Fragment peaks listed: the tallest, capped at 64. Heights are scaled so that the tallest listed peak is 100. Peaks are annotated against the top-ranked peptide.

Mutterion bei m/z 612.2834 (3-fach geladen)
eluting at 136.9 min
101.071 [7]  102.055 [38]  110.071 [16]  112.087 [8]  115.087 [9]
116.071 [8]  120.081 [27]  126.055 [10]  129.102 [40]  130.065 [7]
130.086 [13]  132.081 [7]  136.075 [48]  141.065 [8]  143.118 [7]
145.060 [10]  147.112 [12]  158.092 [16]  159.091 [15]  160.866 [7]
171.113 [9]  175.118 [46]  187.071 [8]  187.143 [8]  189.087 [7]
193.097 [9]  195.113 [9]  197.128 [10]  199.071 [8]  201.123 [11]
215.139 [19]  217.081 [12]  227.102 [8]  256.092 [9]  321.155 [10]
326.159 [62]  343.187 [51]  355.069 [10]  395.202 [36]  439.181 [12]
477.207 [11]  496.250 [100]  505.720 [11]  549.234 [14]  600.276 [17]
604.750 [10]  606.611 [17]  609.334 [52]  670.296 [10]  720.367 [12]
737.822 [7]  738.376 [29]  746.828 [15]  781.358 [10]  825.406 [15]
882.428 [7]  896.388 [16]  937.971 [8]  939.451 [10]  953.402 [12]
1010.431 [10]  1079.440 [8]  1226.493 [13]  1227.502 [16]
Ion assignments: 102.055: Imm-E | 112.087: Imm-R-NH3 | 136.075: Imm-Y | 145.060: internal-GS | 158.092: y1-NH3 | 159.091: Imm-W | 175.118: y1 | 187.143: internal-IT-CO | 189.087: internal-SE-CO | 195.113: internal-PP | 197.128: internal-IT-H2O | 199.071: internal-SE-H2O | 215.139: internal-IT | 217.081: internal-SE | 227.102: internal-PE | 321.155: y2-NH3 | 326.159: b2-NH3 | 343.187: b2 | 395.202: y3 | 439.181: internal-PPED | 477.207: b8++ | 496.250: y4 | 505.720: b9++ | 549.234: b10++ | 604.750: b11-H2O++ | 606.611: prec-NH3+++ | 609.334: y5 | 670.296: b12++ | 720.367: y6-H2O | 737.822: y14-H2O++ | 738.376: y6 | 746.828: y14++ | 781.358: b6 | 825.406: y7 | 882.428: y8 | 896.388: b7 | 939.451: y9 | 953.402: b8 | 1010.431: b9 | 1079.440: b10-H2O | 1226.493: b11 | 1227.502: b11 M+1
Interpretation: WRPPEDDGGSEITGYR
Est. probability: 99%
Close rivals: none found
Calculated mass: 1833.8282 Da; Error: +0.1 ppm; Intensity explained: 76%; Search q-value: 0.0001; Protein: non-specific serine/threonine protein kinase (bma-unc-22, A0A0K0JSP5); Residues: 4162-4177; Observed mass: 1833.828 Da; Order not shown by the fragments: W1-R2, P3-D6, G14-Y15

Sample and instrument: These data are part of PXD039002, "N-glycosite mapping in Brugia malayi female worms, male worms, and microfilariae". Taxon: Brugia malayi. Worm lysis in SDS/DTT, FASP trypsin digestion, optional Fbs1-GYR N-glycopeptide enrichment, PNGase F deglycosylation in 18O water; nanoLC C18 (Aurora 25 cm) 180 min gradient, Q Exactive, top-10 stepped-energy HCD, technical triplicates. Conditions of this sample: material: whole worms; time: adult male; treatment: PNGase F deglycosylation in 18O water; extract: total tryptic peptides (no enrichment). The proteins had been digested by trypsin. Spectra were acquired on Q Exactive.